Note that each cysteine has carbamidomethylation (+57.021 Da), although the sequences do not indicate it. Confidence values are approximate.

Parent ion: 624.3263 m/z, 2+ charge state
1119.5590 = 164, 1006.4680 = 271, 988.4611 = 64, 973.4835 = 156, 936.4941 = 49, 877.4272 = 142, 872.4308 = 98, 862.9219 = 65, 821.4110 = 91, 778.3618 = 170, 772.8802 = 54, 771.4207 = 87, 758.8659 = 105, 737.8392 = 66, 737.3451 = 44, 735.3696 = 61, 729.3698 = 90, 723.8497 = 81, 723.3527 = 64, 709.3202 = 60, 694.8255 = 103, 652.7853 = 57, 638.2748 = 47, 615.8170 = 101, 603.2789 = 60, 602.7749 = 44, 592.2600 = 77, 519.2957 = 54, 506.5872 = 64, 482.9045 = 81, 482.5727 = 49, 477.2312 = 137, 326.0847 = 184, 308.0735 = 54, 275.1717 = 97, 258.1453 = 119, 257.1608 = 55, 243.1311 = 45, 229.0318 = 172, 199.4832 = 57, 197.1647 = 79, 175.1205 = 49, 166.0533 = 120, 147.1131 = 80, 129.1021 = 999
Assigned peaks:
y1-H2O	129.1021
y1	147.1131
y2-H2O	257.1608
y2-NH3	258.1453
y2	275.1717
y4	477.2312
y5	592.2600
precursor-NH3++	615.8170
b7	771.4207
y7	778.3618
y8	877.4272
b9	973.4835
y9-H2O	988.4611
y9	1006.4680
y10	1119.5590
First choice: KLEVSVDSDQK
P(correct): 99%
Close rivals: none
Precursor error: -2.0 ppm; Matched intensity: 55%; Bond coverage: 8 of 10; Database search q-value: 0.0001; Protein: Integrin alpha-V (ITGAV, P06756); Neutral mass: 1246.638 Da; Order not fixed by the main ion series: S5-V6, S8-D9

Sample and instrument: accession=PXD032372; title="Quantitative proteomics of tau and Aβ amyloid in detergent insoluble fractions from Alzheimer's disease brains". Sample from Homo sapiens. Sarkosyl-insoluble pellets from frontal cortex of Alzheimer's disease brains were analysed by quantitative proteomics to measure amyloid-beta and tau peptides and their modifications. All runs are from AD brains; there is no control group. Sample conditions: material: frontal cortex; clinical group: Alzheimer's disease. Digest: Lys-N. MS/MS on Orbitrap Eclipse, fragmentation by HCD.